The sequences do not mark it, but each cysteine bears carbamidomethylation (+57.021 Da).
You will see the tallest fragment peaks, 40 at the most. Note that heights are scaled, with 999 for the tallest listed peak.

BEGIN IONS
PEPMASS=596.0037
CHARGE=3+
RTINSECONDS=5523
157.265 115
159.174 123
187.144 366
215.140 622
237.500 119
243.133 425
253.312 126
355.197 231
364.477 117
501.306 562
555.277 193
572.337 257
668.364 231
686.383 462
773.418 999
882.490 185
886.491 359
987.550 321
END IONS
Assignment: LEAASTLLTLSNAPSAVK (prob. 90%)
PTMs: none
Theoretical neutral mass: 1784.9884 Da
Precursor error: +0.5 ppm
Neutral mass: 1784.989 Da
Order not fixed by the main ion series: L1-E2, A3-L7, S11-N12, P14-K18
Fragment matches: y(8) = 773.418, a(2) = 215.140, y(5) = 501.306, b(7) = 686.383, b(2) = 243.133, y(9) = 886.491, y(10) = 987.550, y(6) = 572.337, internal PSAV = 355.197, b(7)-H2O = 668.364, b(6)-H2O = 555.277, b(9)-H2O = 882.490

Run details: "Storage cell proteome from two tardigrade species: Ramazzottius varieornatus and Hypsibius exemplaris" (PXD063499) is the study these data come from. The study covers Ramazzottius varieornatus and Hypsibius exemplaris. Enzyme used for proteolysis: trypsin. Fragmentation: HCD; instrument: Orbitrap Exploris 480.